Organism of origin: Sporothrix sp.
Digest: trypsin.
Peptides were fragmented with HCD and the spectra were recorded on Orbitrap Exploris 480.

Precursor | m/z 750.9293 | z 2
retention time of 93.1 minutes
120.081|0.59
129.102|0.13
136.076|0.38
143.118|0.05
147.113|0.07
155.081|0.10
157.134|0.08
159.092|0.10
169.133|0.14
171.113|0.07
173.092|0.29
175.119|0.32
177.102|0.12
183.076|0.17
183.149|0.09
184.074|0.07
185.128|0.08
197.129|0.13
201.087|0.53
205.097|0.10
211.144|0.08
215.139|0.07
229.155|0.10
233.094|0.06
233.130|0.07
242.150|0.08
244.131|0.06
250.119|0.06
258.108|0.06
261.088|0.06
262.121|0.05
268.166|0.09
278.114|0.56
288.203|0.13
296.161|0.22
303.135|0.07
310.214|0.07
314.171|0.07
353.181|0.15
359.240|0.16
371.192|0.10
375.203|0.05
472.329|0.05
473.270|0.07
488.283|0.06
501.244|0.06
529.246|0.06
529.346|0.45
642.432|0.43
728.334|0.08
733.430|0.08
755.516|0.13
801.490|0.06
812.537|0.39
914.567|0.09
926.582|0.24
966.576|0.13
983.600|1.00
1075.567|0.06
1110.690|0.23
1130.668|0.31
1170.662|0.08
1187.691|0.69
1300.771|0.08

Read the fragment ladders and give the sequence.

The 2+ precursor ion, m/z 750.9293, has neutral mass 1499.844 Da.

y series | from C-terminus | start H2O + H+ (19.018):
y1 175.119: +156.101 = R
y2 288.203: +113.084 = L/I
y3 359.240: +71.037 = A
y4 472.329: +113.089 = L/I
y5 529.346: +57.017 = G
y6 642.432: +113.086 = L/I
y7 755.516: +113.084 = L/I
y8 812.537: +57.021 = G
y9 926.582: +114.045 = N
y10 983.600: +57.018 = G
y11 1130.668: +147.068 = F
y12 1187.691: +57.023 = G
y13 1300.771: +113.080 = L/I
Step from the last y ion to MH+: 200.08 = a gap that may be A + E (this step gives no order)

From a start of one proton (1.007), the b ions read from the N-terminal end:
b2 201.087: +200.080 = a gap that may be A + E (this step gives no order)
b3 314.171: +113.084 = L/I
b4 371.192: +57.021 = G

That gives <200.080>LGFGNGLLGLALR; these steps do not settle the rest. Each L may be isoleucine.

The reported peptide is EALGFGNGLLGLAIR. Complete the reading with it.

EA accounts for the 200.080 gap (calc. 200.080).
The peptide's calculated mass is 1499.846 Da.

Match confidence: firm
What each peak is: 175.119 y1 | 288.203 y2 | 359.240 y3 | 472.329 y4 | 529.346 y5 | 642.432 y6 | 755.516 y7 | 812.537 y8 | 926.582 y9 | 983.600 y10 | 1130.668 y11 | 1187.691 y12 | 1300.771 y13 | 201.087 b2 | 314.171 b3 | 371.192 b4 | 966.576 y10-17 | 1170.662 y12-17 | 183.076 b2-18 | 296.161 b3-18 | 353.181 b4-18 | 728.334 b8-18 | 173.092 a2 | 143.118 LG-28 internal | 157.134 AL-28 internal | 171.113 LG internal | 177.102 GF-28 internal | 185.128 AL internal | 205.097 GF internal | 242.150 ALG internal | 375.203 LGFG internal | 120.081 imm F